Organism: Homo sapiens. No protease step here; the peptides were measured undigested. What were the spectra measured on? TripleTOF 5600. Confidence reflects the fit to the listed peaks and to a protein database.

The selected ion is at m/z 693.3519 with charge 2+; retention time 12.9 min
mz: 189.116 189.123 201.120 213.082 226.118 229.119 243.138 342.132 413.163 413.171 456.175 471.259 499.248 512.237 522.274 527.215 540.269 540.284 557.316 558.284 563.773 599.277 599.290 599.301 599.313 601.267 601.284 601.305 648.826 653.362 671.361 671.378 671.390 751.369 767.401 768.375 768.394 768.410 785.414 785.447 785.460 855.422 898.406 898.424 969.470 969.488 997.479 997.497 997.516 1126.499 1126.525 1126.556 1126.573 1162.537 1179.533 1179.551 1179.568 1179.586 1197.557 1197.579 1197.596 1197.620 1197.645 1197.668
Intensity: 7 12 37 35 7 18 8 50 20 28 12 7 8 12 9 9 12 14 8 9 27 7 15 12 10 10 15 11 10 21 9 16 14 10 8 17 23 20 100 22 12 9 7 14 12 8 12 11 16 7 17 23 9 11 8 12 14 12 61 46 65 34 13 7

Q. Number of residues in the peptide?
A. 13 residues long.

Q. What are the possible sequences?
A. DLNKSINPDEAVA (0.99)

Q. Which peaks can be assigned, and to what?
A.
189.123  y2
201.120  a2
229.119  b2
342.132  internal PDE
413.171  internal PDEA
456.175  internal NPDE
471.259  b4
499.248  b9(2+)
512.237  internal PDEAV
522.274  y10(2+)
540.284  b5-H2O
558.284  b5
563.773  b10(2+)
599.290  b11(2+)
601.284  y6
648.826  b12(2+)
653.362  b6-H2O
671.378  b6
767.401  b7-H2O
768.394  b7-NH3
785.414  b7
898.424  y9-NH3
969.488  a9
997.497  b9
1126.525  b10
1179.568  b11-H2O
1197.579  b11

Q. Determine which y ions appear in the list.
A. y2, y6 and y10.